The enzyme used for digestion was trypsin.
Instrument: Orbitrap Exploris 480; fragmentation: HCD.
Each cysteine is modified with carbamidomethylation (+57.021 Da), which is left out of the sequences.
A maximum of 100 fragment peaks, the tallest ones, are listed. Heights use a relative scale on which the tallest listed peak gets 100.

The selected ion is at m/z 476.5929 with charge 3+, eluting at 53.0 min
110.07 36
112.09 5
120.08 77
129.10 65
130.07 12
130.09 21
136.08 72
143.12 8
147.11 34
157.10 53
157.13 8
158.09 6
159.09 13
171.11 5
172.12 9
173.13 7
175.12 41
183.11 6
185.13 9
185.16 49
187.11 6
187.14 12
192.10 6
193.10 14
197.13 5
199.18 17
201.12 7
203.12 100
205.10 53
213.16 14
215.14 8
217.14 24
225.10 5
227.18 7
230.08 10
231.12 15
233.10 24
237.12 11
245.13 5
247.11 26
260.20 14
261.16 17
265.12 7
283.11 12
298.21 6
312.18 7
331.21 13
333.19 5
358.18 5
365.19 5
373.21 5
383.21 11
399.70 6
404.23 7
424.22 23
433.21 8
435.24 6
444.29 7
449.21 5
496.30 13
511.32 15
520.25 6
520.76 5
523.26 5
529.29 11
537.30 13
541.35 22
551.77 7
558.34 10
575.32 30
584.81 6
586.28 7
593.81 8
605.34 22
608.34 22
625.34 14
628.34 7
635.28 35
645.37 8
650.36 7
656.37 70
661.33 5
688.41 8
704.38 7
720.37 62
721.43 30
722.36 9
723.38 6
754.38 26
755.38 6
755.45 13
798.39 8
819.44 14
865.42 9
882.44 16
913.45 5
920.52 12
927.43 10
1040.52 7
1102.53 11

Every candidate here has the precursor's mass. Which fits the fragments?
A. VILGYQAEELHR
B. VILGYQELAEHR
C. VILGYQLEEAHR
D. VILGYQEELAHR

Answer D: VILGYQEELAHR. For the b and y ions, the match counts are 8 for A, 9 for B, 9 for C and 11 for D.

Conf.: confident
Fragment matches: 110.07 = imm. H, 112.09 = imm. R-NH3, 136.08 = imm. Y, 158.09 = y_1-NH3, 175.12 = y_1, 185.16 = a_2, 213.16 = b_2, 312.18 = y_2, 383.21 = y_3, 433.21 = y_7-NH3²⁺, 496.30 = y_4, 523.26 = y_8²⁺, 551.77 = y_9²⁺, 625.34 = y_5, 656.37 = b_6-H2O, 754.38 = y_6, 865.42 = y_7-NH3, 882.44 = y_7, 1102.53 = y_9